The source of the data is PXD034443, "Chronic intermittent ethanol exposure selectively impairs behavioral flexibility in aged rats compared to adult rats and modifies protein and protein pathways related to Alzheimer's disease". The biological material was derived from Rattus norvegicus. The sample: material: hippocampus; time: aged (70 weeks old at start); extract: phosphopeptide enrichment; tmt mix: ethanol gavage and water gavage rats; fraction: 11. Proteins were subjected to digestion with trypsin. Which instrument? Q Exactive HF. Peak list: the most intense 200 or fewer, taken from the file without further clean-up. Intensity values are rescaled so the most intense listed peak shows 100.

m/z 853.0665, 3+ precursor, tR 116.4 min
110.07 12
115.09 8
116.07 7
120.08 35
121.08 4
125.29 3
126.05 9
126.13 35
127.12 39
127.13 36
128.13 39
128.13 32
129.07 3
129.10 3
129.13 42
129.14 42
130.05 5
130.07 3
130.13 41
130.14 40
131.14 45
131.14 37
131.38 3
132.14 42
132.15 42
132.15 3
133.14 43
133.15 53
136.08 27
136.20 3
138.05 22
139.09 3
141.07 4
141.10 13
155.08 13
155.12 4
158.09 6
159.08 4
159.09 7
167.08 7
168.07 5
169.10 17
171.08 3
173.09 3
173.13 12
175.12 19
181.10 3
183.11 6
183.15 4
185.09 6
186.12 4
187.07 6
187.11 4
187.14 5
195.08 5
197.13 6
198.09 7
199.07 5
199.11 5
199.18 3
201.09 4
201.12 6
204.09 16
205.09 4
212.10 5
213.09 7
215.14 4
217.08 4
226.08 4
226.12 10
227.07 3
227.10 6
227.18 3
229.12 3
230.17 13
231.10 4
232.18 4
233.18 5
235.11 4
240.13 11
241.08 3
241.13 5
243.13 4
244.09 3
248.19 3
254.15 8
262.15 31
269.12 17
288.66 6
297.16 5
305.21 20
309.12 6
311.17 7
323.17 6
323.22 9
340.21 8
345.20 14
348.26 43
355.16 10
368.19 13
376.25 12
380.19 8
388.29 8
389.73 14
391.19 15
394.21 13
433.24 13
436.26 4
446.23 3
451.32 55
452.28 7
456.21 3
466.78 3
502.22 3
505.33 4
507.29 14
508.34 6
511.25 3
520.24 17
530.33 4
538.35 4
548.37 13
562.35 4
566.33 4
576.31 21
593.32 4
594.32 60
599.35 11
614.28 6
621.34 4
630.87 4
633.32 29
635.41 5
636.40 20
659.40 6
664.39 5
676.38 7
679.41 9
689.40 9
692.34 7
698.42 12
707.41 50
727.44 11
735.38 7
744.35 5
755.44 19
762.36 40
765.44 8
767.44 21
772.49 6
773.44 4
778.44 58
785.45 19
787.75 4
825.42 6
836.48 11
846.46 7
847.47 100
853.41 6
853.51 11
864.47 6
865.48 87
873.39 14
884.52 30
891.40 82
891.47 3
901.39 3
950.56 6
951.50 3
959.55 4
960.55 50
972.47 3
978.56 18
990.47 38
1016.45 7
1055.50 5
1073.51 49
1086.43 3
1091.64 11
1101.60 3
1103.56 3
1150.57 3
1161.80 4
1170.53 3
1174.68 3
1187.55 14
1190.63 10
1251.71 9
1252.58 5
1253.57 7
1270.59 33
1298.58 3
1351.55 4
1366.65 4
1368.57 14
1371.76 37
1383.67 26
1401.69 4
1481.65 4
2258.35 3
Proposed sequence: (+304.21)-AMSIASILT(+79.97)NT(+79.97)VEELEESR
Confidence: almost certain
Mods: a TMTpro tag on the N-terminus, phosphorylation on T9 and phosphorylation on T11
Chemical formula: C95[13C]7H176N24[15N]2O43P2S
Error: +0.8 ppm
Explained intensity: 59%
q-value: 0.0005
Neutral mass: 2556.178 Da
Stretches of unproven order: T9-T11
Ion assignments: 126.13 = reporter, 127.12 = reporter, 127.13 = reporter, 128.13 = reporter, 128.13 = reporter, 129.13 = reporter, 129.14 = reporter, 130.13 = reporter, 130.14 = reporter, 131.14 = reporter, 131.14 = reporter, 132.14 = reporter, 132.15 = reporter, 132.15 = reporter, 133.14 = reporter, 133.15 = reporter, 141.07 = internal-AS-H2O, 158.09 = y1-NH3, 159.08 = internal-AS, 173.13 = internal-SI-CO, 175.12 = y1, 183.11 = internal-SI-H2O, 199.07 = internal-ES-H2O, 199.18 = internal-IL-CO, 201.12 = internal-SI, 215.14 = internal-EL-CO, 217.08 = internal-ES, 227.18 = internal-IL, 229.12 = internal-VE, 243.13 = internal-EL, 262.15 = y2, 305.21 = whole tag, 348.26 = a1, 376.25 = b1, 391.19 = y3, 502.22 = y4-H2O, 507.29 = b2, 520.24 = y4, 566.33 = a3, 576.31 = b3-H2O, 594.32 = b3, 633.32 = y5, 679.41 = a4, 689.40 = b4-H2O, 707.41 = b4, 744.35 = y6-H2O, 762.36 = y6, 778.44 = b5, 847.47 = b6-H2O, 865.48 = b6, 873.39 = y7-H2O, 891.40 = y7, 950.56 = a7, 960.55 = b7-H2O, 972.47 = y8-H2O, 978.56 = b7, 990.47 = y8, 1073.51 = y9-H3PO4, 1091.64 = b8, 1174.68 = b9-H3PO4, 1187.55 = y10-H3PO4, 1368.57 = y11-H3PO4, 1481.65 = y12-H3PO4